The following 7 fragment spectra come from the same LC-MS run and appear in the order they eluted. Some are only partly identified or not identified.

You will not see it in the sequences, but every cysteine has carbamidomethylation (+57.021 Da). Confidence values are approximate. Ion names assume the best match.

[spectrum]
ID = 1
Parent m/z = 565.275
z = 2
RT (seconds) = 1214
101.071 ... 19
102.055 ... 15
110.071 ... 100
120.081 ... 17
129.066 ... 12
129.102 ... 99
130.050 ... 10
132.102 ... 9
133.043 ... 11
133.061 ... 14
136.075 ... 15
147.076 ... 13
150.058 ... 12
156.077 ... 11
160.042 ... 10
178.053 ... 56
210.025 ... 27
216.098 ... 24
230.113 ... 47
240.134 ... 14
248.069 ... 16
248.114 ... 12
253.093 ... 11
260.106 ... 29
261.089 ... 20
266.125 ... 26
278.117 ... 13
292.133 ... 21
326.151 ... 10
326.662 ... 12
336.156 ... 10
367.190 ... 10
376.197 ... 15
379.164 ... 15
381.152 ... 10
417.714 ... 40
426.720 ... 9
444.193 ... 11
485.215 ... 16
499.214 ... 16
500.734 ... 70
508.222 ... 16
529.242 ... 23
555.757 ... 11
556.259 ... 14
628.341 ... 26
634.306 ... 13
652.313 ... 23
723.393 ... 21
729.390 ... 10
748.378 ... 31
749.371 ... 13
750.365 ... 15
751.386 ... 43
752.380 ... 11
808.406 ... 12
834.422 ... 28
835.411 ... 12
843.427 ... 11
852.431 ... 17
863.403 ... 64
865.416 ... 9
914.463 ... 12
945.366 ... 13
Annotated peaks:
- y1, 150.06
- y2, 278.12
- y3, 379.16
- b6, 652.31
- b6++, 326.66
- b7, 751.39
- b7++, 376.20
- b8, 852.43
- b8++, 426.72
- y2-H2O, 260.11
- y2-NH3, 261.09
- b6-H2O, 634.31
- b7-H2O++, 367.19
- b8-H2O, 834.42
- b8-NH3, 835.41
- b8-H2O++, 417.71
- a7, 723.39
- imm(Q), 101.07
- imm(H), 110.07
Match: HRDAATVTQM (85%)

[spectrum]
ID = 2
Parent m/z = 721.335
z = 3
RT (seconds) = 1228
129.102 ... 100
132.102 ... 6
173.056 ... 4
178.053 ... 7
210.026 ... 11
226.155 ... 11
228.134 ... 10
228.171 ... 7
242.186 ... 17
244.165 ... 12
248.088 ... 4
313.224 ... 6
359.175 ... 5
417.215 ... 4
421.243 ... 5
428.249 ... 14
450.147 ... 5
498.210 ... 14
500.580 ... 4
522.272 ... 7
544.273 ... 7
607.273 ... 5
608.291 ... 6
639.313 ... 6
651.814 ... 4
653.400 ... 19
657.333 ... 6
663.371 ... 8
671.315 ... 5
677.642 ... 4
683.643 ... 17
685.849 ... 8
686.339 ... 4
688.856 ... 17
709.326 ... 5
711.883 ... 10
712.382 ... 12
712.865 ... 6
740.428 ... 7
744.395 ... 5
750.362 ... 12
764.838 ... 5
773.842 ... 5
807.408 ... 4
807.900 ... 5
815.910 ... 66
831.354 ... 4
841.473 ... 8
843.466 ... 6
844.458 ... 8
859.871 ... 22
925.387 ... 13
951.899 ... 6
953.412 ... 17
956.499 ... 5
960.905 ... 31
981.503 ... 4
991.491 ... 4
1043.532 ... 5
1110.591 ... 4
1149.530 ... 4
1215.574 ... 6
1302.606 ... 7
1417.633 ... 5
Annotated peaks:
- y2, 244.17
- y4, 428.25
- y6, 653.40
- y7, 740.43
- y8, 841.47
- y8++, 421.24
- y9, 956.50
- y10, 1043.53
- y10++, 522.27
- y12, 1215.57
- y12++, 608.29
- y13, 1302.61
- y13++, 651.81
- y14, 1417.63
- y14++, 709.33
- y15++, 773.84
- y16++, 831.35
- y17++, 859.87
- y18++, 925.39
- y19++, 960.91
- y20+++, 683.64
- b2, 242.19
- b3, 313.22
- y1-H2O, 129.10
- y2-H2O, 226.16
- y15-H2O++, 764.84
- y19-H2O++, 951.90
Match: IKAMGDEDSGDSDTSPKPSPK (99%)

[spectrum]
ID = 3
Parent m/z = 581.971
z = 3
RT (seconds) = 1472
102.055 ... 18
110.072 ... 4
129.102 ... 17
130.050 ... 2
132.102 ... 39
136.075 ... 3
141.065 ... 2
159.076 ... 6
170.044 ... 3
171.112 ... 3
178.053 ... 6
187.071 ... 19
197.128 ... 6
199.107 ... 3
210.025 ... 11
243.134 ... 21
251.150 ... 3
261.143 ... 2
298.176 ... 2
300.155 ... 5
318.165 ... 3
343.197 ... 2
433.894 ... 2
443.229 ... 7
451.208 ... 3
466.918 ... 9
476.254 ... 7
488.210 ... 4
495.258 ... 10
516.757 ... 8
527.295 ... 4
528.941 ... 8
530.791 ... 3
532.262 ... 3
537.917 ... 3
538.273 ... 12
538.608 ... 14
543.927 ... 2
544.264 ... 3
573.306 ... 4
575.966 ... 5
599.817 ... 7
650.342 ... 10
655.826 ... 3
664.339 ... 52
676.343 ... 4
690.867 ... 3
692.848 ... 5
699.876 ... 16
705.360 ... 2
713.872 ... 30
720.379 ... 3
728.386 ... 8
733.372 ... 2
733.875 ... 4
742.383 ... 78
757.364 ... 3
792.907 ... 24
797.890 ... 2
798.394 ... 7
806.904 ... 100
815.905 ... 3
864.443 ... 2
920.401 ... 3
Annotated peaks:
- y1, 132.10
- y2, 261.14
- y3, 318.17
- y15++, 815.91
- b4, 527.30
- b11++, 599.82
- b12++, 664.34
- b13++, 713.87
- b14++, 742.38
- b15++, 806.90
- y2-H2O, 243.13
- y3-H2O, 300.16
- b12-NH3++, 655.83
- b13-NH3++, 705.36
- b14-H2O++, 733.37
- b14-NH3++, 733.88
- b15-NH3++, 798.39
- precursor-H2O+++, 575.97
- internal GE-CO, 159.08
- internal GE, 187.07
- imm(E), 102.06
Match: LRQEKGGSRGEEVGEL (99%)

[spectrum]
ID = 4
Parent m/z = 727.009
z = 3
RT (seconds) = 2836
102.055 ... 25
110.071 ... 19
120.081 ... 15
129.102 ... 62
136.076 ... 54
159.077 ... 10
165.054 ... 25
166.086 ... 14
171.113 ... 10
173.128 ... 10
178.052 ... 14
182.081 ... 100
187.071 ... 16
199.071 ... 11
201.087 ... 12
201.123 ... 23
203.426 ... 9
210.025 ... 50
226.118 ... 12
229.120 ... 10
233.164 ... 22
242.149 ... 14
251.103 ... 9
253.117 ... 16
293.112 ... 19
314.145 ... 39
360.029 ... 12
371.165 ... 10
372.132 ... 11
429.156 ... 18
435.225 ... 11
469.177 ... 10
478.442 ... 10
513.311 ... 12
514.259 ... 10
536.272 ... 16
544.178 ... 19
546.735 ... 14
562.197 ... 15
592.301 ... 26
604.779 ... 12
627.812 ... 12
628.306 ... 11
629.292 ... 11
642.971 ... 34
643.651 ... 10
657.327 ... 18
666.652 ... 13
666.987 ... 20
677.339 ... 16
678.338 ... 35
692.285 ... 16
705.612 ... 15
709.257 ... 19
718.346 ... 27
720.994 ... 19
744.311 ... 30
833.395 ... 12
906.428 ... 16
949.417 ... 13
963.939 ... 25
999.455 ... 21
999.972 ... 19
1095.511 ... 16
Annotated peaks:
- y1, 182.08
- y2, 253.12
- y12++, 718.35
- y14++, 833.40
- b5, 514.26
- b6, 629.29
- b7, 744.31
- b11++, 627.81
- b12++, 677.34
- b16++, 906.43
- b17++, 963.94
- b18++, 999.46
- y6-H2O, 709.26
- a2, 129.10
- precursor-H2O+++, 720.99
- internal ERKV, 513.31
- imm(E), 102.06
- imm(Y), 136.08
Match: VGNKN[Deamidated]DDPERKVVETEDAY (45%) or VGN[Deamidated]KNDDPERKVVETEDAY (40%)
The peaks do not settle the modification site.

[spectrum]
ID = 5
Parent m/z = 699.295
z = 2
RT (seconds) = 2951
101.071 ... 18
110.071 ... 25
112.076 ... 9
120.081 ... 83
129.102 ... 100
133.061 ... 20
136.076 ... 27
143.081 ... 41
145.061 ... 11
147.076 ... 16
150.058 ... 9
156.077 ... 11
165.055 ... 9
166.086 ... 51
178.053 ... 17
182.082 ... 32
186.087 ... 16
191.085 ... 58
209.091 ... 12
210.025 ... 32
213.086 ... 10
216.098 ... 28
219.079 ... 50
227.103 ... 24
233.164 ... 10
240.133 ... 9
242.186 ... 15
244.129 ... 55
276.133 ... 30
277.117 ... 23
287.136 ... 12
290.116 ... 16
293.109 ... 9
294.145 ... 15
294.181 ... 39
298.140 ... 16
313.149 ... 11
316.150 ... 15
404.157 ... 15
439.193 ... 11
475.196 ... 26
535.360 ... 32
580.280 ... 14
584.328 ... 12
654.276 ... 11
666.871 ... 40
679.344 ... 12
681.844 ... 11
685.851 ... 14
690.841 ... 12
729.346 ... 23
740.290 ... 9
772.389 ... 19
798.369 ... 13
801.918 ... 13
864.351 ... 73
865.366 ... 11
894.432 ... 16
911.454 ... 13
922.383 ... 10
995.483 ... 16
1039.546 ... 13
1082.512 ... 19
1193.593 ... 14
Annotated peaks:
- y1, 166.09
- y2, 294.15
- y8, 865.37
- y9, 922.38
- b2, 219.08
- b3, 290.12
- b4, 404.16
- b5, 475.20
- y2-H2O, 276.13
- y2-NH3, 277.12
- a2, 191.09
- imm(Q), 101.07
- imm(F), 120.08
Match: AM[Oxidation]ANAGPDTNGSQF as its M+1 isotope (70%) or SMANAGPDTNGSQF as its M+1 isotope (30%)
More than one sequence is compatible with the scan.

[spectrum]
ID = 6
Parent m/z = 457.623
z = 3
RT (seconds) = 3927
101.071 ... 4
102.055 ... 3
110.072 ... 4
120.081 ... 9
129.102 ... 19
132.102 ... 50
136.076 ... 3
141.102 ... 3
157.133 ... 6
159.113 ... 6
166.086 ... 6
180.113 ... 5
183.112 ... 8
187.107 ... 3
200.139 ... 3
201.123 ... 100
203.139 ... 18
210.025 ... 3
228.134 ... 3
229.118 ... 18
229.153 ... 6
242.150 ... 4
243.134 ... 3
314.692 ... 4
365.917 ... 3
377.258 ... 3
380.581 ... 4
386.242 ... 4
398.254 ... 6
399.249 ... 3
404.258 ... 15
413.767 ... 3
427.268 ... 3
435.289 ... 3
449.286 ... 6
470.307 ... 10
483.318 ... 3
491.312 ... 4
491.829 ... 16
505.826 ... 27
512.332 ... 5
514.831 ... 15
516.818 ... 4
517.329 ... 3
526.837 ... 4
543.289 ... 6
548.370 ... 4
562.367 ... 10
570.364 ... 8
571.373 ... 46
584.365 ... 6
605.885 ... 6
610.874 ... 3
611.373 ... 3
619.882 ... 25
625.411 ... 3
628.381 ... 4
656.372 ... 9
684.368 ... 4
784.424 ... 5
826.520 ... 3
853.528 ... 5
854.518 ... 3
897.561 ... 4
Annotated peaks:
- y1, 132.10
- y2, 203.14
- y5, 517.33
- y9++, 514.83
- y10++, 571.37
- b2, 229.12
- b7, 853.53
- b7++, 427.27
- b8++, 491.31
- b10++, 584.37
- b11++, 619.88
- y9-H2O++, 505.83
- y10-H2O++, 562.37
- b11-H2O++, 610.87
- b11-NH3++, 611.37
- a2, 201.12
- internal SV-CO, 159.11
- internal SV, 187.11
- internal IN-CO, 200.14
- internal IN, 228.13
- internal KSVA, 386.24
- internal NRK, 399.25
- internal INRK, 512.33
Match: DLINRKIKSVAL as its M+1 isotope (99%)

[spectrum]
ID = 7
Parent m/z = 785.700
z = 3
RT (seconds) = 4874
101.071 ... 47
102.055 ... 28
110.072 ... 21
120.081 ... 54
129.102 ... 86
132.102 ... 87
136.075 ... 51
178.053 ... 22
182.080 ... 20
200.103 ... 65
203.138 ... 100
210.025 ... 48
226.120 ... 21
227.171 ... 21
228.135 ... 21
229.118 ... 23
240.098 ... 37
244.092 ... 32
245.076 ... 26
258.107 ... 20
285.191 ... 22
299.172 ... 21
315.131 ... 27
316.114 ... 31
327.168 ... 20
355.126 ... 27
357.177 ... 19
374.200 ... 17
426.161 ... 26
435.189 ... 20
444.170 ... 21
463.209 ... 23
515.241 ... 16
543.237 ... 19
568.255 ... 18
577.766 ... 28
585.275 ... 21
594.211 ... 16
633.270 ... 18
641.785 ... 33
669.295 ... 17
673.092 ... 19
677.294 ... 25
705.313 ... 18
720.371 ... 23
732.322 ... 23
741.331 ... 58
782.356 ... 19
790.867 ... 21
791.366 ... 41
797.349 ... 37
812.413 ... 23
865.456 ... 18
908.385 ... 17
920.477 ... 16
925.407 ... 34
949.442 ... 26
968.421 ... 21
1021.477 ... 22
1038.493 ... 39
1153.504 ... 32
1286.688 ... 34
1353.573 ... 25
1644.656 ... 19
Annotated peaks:
- y1, 132.10
- y2, 203.14
- b2, 200.10
- b5, 585.28
- b7, 797.35
- b9, 925.41
- b9++, 463.21
- b10, 1038.49
- b11, 1153.50
- b12++, 641.79
- b13++, 677.29
- b14++, 741.33
- b15++, 790.87
- b9-NH3, 908.39
- b10-NH3, 1021.48
- b12-NH3++, 633.27
- b14-H2O++, 732.32
- b15-NH3++, 782.36
- b18-NH3++, 968.42
- a1, 101.07
- internal QV, 228.14
- internal ID, 229.12
- internal EQ-H2O, 240.10
- internal QD, 244.09
- internal DE, 245.08
- internal EQ, 258.11
- internal AQV, 299.17
- internal QDA, 315.13
- internal DEA, 316.11
- internal QVE, 357.18
- internal DEAQ, 444.17
- imm(E), 102.06
- b15++ isotope, 791.37
Match: QANRDPDAGIDEAQVEQDAQAL as its M+1 isotope (98%)

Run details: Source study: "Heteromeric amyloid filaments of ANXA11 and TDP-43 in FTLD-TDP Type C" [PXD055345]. The sample derives from Homo sapiens. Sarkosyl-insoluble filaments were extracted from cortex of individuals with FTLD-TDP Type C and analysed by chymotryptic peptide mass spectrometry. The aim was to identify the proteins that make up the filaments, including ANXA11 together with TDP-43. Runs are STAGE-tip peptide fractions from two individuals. Conditions of this sample: material: prefrontal cortex, sarkosyl-insoluble filament extract; clinical group: FTLD-TDP type C; extract: sarkosyl-insoluble, chymotrypsin digest; fraction: 1. The protease used was chymotrypsin. MS2 spectra: HCD, acquired on Q Exactive Plus.